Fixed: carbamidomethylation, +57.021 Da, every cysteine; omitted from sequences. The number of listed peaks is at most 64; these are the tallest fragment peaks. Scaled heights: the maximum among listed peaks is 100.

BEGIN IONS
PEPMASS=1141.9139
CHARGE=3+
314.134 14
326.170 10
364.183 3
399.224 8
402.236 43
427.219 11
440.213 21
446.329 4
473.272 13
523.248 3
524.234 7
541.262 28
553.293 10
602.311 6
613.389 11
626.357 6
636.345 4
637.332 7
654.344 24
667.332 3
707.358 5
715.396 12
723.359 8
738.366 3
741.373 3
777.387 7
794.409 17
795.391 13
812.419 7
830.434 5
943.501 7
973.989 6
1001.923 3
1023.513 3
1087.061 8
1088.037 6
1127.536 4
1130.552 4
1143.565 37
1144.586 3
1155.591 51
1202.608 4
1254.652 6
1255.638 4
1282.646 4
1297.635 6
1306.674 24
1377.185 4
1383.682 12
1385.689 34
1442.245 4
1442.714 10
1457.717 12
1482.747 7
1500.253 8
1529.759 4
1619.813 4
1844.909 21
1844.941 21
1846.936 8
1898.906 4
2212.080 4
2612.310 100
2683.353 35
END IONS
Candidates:
1) TPDLNLSAPNLDVQTPGAHVEVPDIDIEAPSAK (confident)
Chemical formula: C149H239N39O53; Monoisotopic mass: 3422.7205 Da; Cleavages seen: 21 of 32; Source protein: Neuroblast differentiation-associated protein AHNAK (si:ch211-125o16.4, A0A8M2B557); Residues whose order the peaks leave open: T1-D3, P9-N10, V13-T15, P16-A18, P23-D24, P30-K33
Annotated peaks: y4 = 402.236, y5 = 473.272, y6 = 602.311, y7 = 715.396, y8 = 830.434, y9 = 943.501, y11 = 1155.591, y12 = 1254.652, y13 = 1383.682, y14 = 1482.747, y15 = 1619.813, y18 = 1844.941, y21++ = 1087.061, y22++ = 1144.586, y25 = 2612.310, y25++ = 1306.674, y26 = 2683.353, y27++ = 1385.689, y28++ = 1442.245, b3 = 314.134, b4 = 427.219, b5 = 541.262, b6 = 654.344, b7 = 741.373, b8 = 812.419, b10 = 1023.513, b25++ = 1297.635, y27-NH3++ = 1377.185, b5-H2O = 523.248, b5-NH3 = 524.234, b6-H2O = 636.345, b7-H2O = 723.359, b8-H2O = 794.409, b8-NH3 = 795.391, a4 = 399.224, int PDL = 326.170, int PDLN = 440.213

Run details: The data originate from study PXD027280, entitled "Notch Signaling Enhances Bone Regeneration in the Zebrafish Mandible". The sample is from Danio rerio. Peptides were generated by digestion with trypsin. Mass spectrometer: Q Exactive HF. Multiply charged fragments may be listed at their singly charged m/z, since the data were charge-deconvoluted.